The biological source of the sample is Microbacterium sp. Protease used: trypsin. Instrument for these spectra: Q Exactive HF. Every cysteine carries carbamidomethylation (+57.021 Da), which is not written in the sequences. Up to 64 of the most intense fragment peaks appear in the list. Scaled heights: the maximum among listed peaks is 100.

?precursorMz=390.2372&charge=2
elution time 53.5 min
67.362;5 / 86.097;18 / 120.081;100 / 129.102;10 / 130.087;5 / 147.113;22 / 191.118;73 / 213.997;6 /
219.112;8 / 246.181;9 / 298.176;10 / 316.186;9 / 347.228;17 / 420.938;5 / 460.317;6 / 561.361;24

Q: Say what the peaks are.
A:
y(1) 147.11
y(2) 246.18
y(3) 347.23
y(4) 460.32
y(5) 561.36
b(2) 219.11
y(1)-H2O 129.10
y(1)-NH3 130.09
a(2) 191.12
internal TLT-H2O 298.18
internal TLT 316.19
imm L/I 86.10
imm F 120.08

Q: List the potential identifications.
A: AFTLTVK, 99%

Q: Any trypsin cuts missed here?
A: No missed sites.

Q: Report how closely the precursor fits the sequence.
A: m/z calculated: 390.2367. Resulting error: +1.2 ppm.